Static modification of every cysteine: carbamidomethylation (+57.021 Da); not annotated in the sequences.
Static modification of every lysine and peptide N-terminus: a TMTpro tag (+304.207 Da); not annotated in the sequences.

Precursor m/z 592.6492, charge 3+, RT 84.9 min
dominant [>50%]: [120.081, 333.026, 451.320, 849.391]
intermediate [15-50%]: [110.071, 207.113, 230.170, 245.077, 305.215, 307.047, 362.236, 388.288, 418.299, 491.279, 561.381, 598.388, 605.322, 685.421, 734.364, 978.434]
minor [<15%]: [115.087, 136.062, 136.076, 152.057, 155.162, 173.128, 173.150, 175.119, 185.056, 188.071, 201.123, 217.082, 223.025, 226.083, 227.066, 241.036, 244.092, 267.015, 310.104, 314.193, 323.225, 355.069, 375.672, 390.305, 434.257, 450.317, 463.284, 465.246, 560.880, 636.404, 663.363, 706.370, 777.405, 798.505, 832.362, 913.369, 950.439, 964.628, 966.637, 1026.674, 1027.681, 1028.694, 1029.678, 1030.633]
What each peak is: 451.320: y1 | 598.388: y2 | 685.421: y3 | 798.505: y4 | 362.236: b1 | 491.279: b2 | 605.322: b3 | 734.364: b4 | 849.391: b5 | 978.434: b6 | 832.362: b5-NH3 | 463.284: a2 | 706.370: a4 | 950.439: a6 | 173.128: internal LS-CO | 201.123: internal LS | 217.082: internal ED-CO | 226.083: internal EN-H2O | 227.066: internal ED-H2O | 244.092: internal EN | 245.077: internal ED | 120.081: immonium F | 305.215: cleaved tag
Proposed peptide: GENEDELSFK
Conf.: confident
Other possibilities: none found
Mass error: +1.3 ppm | Neutral mass: 1774.926 Da | Order not shown by the fragments: none

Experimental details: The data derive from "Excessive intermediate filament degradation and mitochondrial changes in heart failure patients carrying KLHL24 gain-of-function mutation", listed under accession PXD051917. The sample was prepared from Homo sapiens. Proteolytic enzyme: trypsin. The spectra come from Orbitrap Exploris 480, and fragmentation was by HCD.